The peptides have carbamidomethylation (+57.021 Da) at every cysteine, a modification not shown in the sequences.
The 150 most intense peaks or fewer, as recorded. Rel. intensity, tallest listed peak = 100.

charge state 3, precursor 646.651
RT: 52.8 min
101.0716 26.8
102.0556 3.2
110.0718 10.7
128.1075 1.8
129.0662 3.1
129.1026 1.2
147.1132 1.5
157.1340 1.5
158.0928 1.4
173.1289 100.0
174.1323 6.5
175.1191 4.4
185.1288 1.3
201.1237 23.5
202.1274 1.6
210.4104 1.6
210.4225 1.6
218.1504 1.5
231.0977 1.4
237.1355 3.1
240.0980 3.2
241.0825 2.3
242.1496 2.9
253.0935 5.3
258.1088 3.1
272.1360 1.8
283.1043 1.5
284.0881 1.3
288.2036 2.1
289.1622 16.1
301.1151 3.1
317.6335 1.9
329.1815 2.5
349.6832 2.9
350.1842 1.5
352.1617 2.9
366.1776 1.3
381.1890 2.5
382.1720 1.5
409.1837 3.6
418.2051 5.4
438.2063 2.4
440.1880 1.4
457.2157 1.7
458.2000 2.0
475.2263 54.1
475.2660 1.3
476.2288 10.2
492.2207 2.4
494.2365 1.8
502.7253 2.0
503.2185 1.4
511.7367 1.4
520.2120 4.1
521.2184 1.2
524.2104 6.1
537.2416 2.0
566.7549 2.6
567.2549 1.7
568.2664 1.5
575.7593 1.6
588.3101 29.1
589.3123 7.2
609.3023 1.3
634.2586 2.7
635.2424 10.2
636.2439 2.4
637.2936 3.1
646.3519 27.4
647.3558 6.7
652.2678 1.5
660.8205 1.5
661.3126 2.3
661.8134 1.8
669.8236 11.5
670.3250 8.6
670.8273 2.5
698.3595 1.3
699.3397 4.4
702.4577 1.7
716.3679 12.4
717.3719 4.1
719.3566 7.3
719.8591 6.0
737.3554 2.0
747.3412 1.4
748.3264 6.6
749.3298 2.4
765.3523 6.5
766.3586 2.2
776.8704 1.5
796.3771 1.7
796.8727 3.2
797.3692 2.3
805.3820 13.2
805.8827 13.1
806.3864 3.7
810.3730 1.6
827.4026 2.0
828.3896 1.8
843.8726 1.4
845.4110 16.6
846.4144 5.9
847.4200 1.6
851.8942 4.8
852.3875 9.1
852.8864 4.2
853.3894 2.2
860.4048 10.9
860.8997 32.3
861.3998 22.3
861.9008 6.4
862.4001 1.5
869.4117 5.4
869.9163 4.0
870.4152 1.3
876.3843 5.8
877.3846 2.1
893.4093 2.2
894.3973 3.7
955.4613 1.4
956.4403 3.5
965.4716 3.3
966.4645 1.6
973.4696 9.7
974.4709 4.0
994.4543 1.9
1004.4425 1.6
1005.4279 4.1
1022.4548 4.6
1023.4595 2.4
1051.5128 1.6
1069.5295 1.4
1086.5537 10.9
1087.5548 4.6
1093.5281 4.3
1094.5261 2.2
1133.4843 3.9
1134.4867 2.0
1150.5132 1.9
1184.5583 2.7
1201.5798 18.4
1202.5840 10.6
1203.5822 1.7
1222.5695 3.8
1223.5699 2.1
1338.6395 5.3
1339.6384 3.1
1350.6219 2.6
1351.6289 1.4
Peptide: SLQGDVHDLQEQLGEGGR
Estimated confidence: very strong, 99%
Alternative assignments: none found
Formula: C79H128N26O31; Calculated mass: 1936.9239 Da; Intensity explained: 78%; Bond coverage: 15 of 17; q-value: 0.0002; Protein: Myosin heavy chain, striated muscle-like isoform X1 (LOC116299520, A0A6P8IE54); Position in protein: 1494-1511; Measured neutral mass: 1936.931 Da; Order not fixed by the main ion series: S1-L2
Ion assignments: 101.07 -> immonium Q; 102.06 -> immonium E; 110.07 -> immonium H; 158.09 -> y1-NH3; 173.13 -> a2; 174.13 -> a2 13C; 175.12 -> y1; 201.12 -> b2; 202.13 -> b2 13C; 237.14 -> VH internal; 240.10 -> QE-H2O internal; 242.15 -> LQ internal; 253.09 -> HD internal; 258.11 -> QE internal; 272.14 -> y3-NH3; 289.16 -> y3; 301.12 -> QGD internal; 329.18 -> b3; 349.68 -> y7-H2O²⁺; 350.18 -> y7-H2O²⁺ 13C; 352.16 -> DVH internal; 366.18 -> HDL internal; 409.18 -> GDVH internal; 418.21 -> y4; 457.22 -> y5-H2O; 458.20 -> y5-NH3; 475.23 -> y5; 476.23 -> y5 13C; 494.24 -> HDLQ internal; 588.31 -> y6; 589.31 -> y6 13C; 660.82 -> y12-H2O²⁺; 661.31 -> y12-NH3²⁺; 661.81 -> y12-NH3²⁺ 13C; 669.82 -> y12²⁺; 670.33 -> y12²⁺ 13C; 670.83 -> y12²⁺ 13C2; 698.36 -> y7-H2O; 699.34 -> y7-NH3; 716.37 -> y7; 717.37 -> y7 13C; 719.36 -> y13²⁺; 719.86 -> y13²⁺ 13C; 737.36 -> b7; 776.87 -> y14²⁺; 796.38 -> y15-H2O²⁺; 796.87 -> y15-NH3²⁺; 797.37 -> y15-NH3²⁺ 13C; 805.38 -> y15²⁺; 805.88 -> y15²⁺ 13C; 806.39 -> y15²⁺ 13C2; 827.40 -> y8-H2O; 828.39 -> y8-NH3; 845.41 -> y8; 846.41 -> y8 13C; 847.42 -> y8 13C2; 852.39 -> b8; 853.39 -> b8 13C; 860.40 -> y16-H2O²⁺; 860.90 -> y16-NH3²⁺; 861.40 -> y16-NH3²⁺ 13C; 861.90 -> y16-NH3²⁺ 13C2; 862.40 -> y16-NH3²⁺ 13C3; 869.41 -> y16²⁺; 869.92 -> y16²⁺ 13C; 870.42 -> y16²⁺ 13C2; 955.46 -> y9-H2O; 956.44 -> y9-NH3; 965.47 -> b9; 973.47 -> y9; 974.47 -> y9 13C; 1069.53 -> y10-NH3; 1086.55 -> y10; 1087.55 -> y10 13C; 1093.53 -> b10; 1094.53 -> b10 13C; 1184.56 -> y11-NH3; 1201.58 -> y11; 1202.58 -> y11 13C; 1203.58 -> y11 13C2; 1222.57 -> b11; 1223.57 -> b11 13C; 1338.64 -> y12; 1339.64 -> y12 13C; 1350.62 -> b12; 1351.63 -> b12 13C

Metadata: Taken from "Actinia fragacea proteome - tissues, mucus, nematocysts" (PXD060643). Origin (species): Actinia fragacea. Conditions of this sample: extract: SDT buffer protein extract, trypsin digest. The digest was prepared with trypsin. Instrument: Q Exactive HF, HCD.